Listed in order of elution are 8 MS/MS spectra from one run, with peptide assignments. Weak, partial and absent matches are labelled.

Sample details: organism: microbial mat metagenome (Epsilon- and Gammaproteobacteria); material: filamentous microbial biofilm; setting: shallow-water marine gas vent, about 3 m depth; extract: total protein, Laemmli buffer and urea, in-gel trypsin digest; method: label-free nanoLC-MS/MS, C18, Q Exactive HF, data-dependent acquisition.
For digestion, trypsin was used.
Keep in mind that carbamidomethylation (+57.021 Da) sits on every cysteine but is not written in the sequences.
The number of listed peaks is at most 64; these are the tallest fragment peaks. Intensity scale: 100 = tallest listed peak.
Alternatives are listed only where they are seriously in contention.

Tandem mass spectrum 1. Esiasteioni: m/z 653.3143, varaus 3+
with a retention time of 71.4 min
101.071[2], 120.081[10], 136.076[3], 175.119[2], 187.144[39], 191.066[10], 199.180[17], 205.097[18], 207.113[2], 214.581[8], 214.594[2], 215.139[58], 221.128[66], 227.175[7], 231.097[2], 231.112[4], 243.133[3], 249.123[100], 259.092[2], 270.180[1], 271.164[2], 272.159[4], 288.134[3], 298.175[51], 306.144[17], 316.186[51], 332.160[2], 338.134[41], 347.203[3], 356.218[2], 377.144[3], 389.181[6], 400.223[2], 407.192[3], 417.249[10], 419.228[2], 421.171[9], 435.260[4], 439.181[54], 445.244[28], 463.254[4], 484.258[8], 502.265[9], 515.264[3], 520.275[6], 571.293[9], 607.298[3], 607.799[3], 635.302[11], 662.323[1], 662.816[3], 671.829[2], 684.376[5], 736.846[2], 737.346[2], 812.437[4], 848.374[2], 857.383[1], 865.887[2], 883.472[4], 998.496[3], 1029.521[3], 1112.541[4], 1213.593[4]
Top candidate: unidentified

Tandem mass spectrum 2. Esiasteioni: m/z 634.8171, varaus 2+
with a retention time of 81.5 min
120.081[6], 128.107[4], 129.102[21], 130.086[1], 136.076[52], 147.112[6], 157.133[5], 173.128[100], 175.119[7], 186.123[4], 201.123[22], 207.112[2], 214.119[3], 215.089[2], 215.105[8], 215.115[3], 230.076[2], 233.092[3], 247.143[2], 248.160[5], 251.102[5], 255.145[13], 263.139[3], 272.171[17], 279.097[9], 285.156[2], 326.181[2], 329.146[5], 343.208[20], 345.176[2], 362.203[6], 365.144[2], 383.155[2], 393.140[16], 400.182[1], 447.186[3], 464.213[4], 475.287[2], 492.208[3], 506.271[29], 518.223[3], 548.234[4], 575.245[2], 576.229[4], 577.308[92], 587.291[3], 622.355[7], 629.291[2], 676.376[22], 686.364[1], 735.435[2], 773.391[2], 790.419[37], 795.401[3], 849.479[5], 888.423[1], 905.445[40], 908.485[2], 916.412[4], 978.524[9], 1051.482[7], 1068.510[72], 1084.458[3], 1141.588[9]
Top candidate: no peptide assigned

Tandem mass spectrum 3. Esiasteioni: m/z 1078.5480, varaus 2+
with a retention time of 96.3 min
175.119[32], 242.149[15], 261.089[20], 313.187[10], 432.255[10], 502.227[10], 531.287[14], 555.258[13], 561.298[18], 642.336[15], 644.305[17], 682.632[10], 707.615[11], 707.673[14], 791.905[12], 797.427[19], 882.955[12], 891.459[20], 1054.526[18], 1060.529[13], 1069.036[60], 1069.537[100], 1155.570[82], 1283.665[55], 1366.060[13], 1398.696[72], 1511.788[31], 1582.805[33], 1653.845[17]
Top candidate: EMLQAAIDKTQEHVEGTVR selected as M+1 (prob. 99%)
Molecular formula: C90H151N27O32S | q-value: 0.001
Peaks accounted for: 1069.537 prec-17(2+), 1155.570 y10, 1398.696 y12, 1069.036 prec-18(2+), 1283.665 y11, 1582.805 y14, 175.119 y1, 1511.788 y13, 891.459 y16(2+), 261.089 b2, 797.427 y7, 1054.526 y9, 561.298 y5, 644.305 b6, 1653.845 y15, 642.336 y11(2+), 242.149 internal-LQ, 555.258 b5-18, 791.905 y14(2+), 882.955 y16-17(2+), 432.255 y4, 502.227 b4, 313.187 internal-LQA

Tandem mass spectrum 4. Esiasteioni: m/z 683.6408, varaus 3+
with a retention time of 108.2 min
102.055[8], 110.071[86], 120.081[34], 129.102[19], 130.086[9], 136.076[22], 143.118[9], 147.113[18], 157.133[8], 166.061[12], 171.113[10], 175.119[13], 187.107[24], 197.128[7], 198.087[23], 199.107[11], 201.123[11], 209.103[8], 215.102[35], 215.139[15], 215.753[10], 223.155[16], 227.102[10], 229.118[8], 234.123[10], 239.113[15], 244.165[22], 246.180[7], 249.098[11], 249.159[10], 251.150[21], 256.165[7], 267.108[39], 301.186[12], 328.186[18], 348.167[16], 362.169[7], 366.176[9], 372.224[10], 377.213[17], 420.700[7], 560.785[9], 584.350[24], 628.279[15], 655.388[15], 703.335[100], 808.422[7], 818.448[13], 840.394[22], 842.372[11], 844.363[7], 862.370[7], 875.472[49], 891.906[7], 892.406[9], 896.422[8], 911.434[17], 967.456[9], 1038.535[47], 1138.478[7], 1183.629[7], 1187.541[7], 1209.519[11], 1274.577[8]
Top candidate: HEVFDFSFEAHPNDTT(fo)K (prob. 45%); HEVFDFSFEAHPNDT(fo)TK (prob. 45%); none of these (prob. 10%)
Peaks accounted for (best match): 703.335 y6, 110.071 Imm-H, 267.108 b2, 120.081 Imm-F, 840.394 y7, 129.102 y1-18, 147.113 y1, 911.434 y8, 348.167 b3-18, 628.279 b5, 239.113 a2, 1209.519 b10, 249.098 b2-18, 842.372 y14(2+), 201.123 internal-EV-28, 130.086 y1-17, 366.176 b3, 892.406 y15(2+)+i, 1274.577 y11, 229.118 internal-EV, 102.055 Imm-E, 209.103 internal-AH, 844.363 b7-18, 1187.541 y10, 862.370 b7, 1138.478 b9, 420.700 y7(2+), 891.906 y15(2+)

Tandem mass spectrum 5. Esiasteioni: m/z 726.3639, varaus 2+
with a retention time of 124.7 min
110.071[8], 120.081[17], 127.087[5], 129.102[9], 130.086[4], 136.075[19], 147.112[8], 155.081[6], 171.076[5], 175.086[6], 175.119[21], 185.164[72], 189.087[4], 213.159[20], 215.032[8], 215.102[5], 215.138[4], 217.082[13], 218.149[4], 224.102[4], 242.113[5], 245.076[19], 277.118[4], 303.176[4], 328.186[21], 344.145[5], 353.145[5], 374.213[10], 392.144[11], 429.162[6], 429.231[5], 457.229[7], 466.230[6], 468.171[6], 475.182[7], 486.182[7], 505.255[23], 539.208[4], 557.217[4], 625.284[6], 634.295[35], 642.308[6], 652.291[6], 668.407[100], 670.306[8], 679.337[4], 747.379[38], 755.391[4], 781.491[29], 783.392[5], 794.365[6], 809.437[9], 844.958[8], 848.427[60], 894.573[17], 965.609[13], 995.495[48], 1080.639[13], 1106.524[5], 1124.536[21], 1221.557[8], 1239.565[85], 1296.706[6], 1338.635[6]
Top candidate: none found

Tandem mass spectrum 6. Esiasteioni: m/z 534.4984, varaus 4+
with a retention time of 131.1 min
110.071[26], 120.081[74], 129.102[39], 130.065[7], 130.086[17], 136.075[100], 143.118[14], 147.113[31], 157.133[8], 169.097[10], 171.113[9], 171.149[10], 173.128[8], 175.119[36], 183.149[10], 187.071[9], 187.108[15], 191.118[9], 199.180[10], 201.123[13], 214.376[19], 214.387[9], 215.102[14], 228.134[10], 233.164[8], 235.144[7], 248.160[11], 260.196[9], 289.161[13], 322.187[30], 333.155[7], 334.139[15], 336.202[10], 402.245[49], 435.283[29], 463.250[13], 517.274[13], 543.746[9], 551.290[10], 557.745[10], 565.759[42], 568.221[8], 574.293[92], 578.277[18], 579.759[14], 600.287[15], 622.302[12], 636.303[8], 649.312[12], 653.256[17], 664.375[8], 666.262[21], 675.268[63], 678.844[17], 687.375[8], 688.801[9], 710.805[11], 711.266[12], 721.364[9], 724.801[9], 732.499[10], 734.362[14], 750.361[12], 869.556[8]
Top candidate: VDVFTPEDHVGDVIGDLNR + a calcium ion in place of two protons (+37.947 Da) (site open) (prob. 40%); none of these (prob. 60%)
Peaks accounted for: 574.293 y5, 120.081 Imm-F, 675.268 b12(2+), 402.245 y3, 175.119 y1, 110.071 Imm-H, 666.262 b12-18(2+), 187.108 a2, 215.102 b2, 289.161 y2, 517.274 y4, 724.801 b13(2+), 687.375 y6

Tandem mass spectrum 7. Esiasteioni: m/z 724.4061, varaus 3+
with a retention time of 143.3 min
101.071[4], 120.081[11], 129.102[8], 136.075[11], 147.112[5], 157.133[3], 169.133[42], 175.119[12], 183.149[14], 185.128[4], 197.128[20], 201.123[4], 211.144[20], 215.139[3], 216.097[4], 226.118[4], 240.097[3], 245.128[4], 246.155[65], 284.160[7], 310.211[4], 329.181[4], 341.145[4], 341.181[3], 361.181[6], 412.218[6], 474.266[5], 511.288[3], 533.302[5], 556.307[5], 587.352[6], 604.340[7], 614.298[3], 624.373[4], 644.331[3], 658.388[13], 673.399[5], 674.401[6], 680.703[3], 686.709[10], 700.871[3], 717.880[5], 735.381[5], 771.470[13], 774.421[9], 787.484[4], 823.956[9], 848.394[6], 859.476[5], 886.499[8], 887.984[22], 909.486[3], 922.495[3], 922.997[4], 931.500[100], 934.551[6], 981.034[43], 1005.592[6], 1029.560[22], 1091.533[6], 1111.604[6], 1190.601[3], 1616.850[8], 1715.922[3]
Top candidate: no confident match

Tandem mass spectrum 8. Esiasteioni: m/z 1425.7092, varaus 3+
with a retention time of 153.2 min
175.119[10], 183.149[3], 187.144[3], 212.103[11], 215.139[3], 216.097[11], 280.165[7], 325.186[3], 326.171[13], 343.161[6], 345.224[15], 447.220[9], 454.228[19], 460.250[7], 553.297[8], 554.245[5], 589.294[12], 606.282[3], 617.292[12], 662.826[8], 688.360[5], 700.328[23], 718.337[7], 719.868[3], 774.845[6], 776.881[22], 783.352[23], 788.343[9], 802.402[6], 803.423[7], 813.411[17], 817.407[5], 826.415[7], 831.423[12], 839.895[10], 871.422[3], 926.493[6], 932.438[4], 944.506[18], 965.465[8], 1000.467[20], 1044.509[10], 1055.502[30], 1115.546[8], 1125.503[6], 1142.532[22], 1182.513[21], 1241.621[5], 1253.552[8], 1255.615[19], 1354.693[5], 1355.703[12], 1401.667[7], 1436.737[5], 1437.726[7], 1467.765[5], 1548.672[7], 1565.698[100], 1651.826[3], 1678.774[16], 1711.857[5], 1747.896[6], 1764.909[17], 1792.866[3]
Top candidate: VLHIDAASLKPQVTWGTSPEMVQPVDGRVPDPAAESDPVK and a calcium ion in place of two protons (+37.947 Da), position not fixed by the fragments (prob. 40%); MLSSSKPDPSGKADYQCLRSPLDLVHHM(ox)GAYESLILSR (prob. 15%); none of these (prob. 45%)
Peaks accounted for (best match): 776.881 y15(2+), 944.506 b18-17(2+), 1437.726 y14, 826.415 y16(2+), 343.161 internal-GTSP, 817.407 y16-18(2+), 325.186 b6(2+), 1651.826 y16, 1792.866 b34-17(2+)